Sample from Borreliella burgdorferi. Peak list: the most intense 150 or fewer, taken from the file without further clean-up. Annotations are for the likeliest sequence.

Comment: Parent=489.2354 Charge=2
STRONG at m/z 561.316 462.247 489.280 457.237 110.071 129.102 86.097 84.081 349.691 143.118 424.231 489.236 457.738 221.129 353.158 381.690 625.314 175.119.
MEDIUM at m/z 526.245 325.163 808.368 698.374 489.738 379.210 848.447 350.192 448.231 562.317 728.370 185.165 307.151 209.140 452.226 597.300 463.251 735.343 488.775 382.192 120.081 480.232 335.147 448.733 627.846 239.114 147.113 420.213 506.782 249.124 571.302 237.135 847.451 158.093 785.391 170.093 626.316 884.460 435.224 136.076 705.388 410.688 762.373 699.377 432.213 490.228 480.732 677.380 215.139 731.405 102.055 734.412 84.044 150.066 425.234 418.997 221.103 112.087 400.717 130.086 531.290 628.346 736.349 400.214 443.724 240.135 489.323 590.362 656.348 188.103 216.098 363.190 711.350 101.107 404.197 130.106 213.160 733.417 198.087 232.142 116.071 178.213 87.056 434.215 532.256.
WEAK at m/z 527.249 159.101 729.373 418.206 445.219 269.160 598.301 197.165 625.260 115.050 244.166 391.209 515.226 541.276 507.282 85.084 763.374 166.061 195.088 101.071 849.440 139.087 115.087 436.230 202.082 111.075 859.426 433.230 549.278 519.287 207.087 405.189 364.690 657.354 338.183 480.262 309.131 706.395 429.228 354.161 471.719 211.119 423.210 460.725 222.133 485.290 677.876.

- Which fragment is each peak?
  m/z 561.316: y5-CH4SO
m/z 462.247: y4-CH4SO
m/z 457.237: precursor-CH4SO++
m/z 110.071: Imm-H
m/z 349.691: y6-CH4SO++
m/z 424.231: a5
m/z 489.236: precursor++
m/z 457.738: precursor-CH4SO++ M+1
m/z 353.158: b4
m/z 381.690: y6++
m/z 625.314: y5
m/z 175.119: y1
m/z 526.245: y4
m/z 325.163: a4
m/z 698.374: y6-CH4SO
m/z 489.738: precursor++ M+1
m/z 379.210: y3
m/z 350.192: y6-CH4SO++ M+1
m/z 562.317: y5-CH4SO M+1
m/z 452.226: b5
m/z 463.251: y4-CH4SO M+1
m/z 382.192: y6++ M+1
m/z 120.081: Imm-F
m/z 480.232: precursor-H2O++
m/z 335.147: b4-H2O
m/z 158.093: y1-NH3
m/z 626.316: y5 M+1
m/z 762.373: y6
m/z 699.377: y6-CH4SO M+1
m/z 432.213: y7++
m/z 480.732: precursor-H2O++ M+1
m/z 425.234: a5 M+1
m/z 112.087: Imm-R-NH3
m/z 400.214: y7-CH4SO++
m/z 188.103: a3
m/z 216.098: b3
m/z 198.087: b3-H2O
m/z 87.056: a2
m/z 434.215: b5-H2O
m/z 527.249: y4 M+1
m/z 115.050: b2
m/z 763.374: y6 M+1
m/z 111.075: Imm-H M+1
m/z 338.183: THV internal
m/z 354.161: b4 M+1
m/z 423.210: y7-H2O++
m/z 460.725: y8++

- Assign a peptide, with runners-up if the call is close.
  GGTHVM[Oxidation]GFR
Confidence in the match: 99%

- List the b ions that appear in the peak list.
  b2, b3, b4 and b5.